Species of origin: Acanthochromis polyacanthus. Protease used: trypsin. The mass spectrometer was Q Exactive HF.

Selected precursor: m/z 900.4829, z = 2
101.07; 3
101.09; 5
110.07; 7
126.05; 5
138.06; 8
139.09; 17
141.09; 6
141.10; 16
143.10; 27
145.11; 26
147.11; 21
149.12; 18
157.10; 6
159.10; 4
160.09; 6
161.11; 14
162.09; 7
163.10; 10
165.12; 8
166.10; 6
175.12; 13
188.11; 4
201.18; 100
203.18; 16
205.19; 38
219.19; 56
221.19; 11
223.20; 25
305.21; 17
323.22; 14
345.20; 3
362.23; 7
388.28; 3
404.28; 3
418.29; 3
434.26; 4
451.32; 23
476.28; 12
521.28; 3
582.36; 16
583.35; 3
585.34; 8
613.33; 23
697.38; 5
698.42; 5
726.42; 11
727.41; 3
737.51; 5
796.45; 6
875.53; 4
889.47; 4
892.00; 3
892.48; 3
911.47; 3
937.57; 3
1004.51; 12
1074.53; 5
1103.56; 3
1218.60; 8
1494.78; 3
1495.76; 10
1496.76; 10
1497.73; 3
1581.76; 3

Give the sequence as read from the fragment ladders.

At charge 2+, a precursor m/z of 900.4829 gives a neutral mass of 1798.951 Da.

y ions in order from the C-terminus, measured from water plus a proton (19.018):
y1 451.32: +432.30 = K(+304.21)
y2 582.36: +131.04 = M
y3 697.38: +115.02 = D
y4 796.45: +99.07 = V
y5 911.47: +115.02 = D
y6 1074.53: +163.06 = Y
Last y -> MH+ (whole peptide): 725.43 = a gap, not read here

b series read N-terminus first; origin at a proton (1.007):
b1 362.23: +361.22 = G with the terminal +304.21
b2 476.28: +114.05 = N
b3 613.33: +137.05 = H
b4 726.42: +113.09 = L/I
b5 889.47: +163.05 = Y
b6 1004.51: +115.04 = D
b7 1103.56: +99.05 = V
b8 1218.60: +115.04 = D
(MH+ - H2O) less the final b ion: 563.35 = a gap consistent with K(+304.21) + M

The matched peptide reads [iTRAQ8plex]-GNHIYDVDMK[iTRAQ8plex] and has a calculated mass of 1798.950 Da. These steps cannot tell L from I.

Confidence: 0.99
Fragment assignments:
  451.32 y1
  582.36 y2
  697.38 y3
  796.45 y4
  911.47 y5
  1074.53 y6
  362.23 b1
  476.28 b2
  613.33 b3
  726.42 b4
  889.47 b5
  1004.51 b6
  1103.56 b7
  1218.60 b8
  585.34 a3
  698.42 a4
  110.07 Imm-H
  305.21 tag ion